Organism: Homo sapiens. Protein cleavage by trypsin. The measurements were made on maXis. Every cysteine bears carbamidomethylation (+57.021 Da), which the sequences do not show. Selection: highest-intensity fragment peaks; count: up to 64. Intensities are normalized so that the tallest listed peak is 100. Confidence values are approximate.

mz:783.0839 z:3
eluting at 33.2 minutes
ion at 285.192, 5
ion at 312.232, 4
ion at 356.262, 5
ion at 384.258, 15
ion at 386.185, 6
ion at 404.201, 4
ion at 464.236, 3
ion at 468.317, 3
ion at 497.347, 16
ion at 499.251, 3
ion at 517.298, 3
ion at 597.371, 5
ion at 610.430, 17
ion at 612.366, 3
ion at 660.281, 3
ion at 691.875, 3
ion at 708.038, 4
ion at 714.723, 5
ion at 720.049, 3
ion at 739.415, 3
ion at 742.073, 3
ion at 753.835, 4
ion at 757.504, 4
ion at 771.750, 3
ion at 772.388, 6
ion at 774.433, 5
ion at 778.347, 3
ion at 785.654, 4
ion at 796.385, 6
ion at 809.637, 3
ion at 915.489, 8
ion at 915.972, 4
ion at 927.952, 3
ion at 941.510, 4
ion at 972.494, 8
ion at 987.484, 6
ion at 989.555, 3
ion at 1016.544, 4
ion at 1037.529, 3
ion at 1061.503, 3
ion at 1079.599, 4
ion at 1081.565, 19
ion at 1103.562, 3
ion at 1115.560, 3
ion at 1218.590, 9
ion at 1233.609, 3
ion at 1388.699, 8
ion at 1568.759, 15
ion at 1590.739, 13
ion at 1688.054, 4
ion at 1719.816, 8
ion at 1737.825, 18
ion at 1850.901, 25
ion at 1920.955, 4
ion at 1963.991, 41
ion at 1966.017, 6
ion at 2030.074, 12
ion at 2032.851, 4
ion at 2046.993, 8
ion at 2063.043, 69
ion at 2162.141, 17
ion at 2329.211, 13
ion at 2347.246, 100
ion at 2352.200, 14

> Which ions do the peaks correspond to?
285.19 = b3 | 384.26 = b4 | 497.35 = b5 | 517.30 = y4 | 610.43 = b6 | 757.50 = b7 | 774.43 = y6 | 915.97 = b17++ | 1081.57 = y19++ | 1103.56 = y9 | 1218.59 = y10 | 1388.70 = y12 | 1590.74 = y14 | 1719.82 = y15-H2O | 1737.83 = y15 | 1850.90 = y16 | 1963.99 = y17 | 2063.04 = y18 | 2162.14 = y19 | 2347.25 = prec

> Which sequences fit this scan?
GKVVLLFSDGLDDDVEKLEQK
Estimated confidence: high

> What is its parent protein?
Collagen alpha-6(VI) chain (COL6A6, A6NMZ7), residues 1296 to 1316.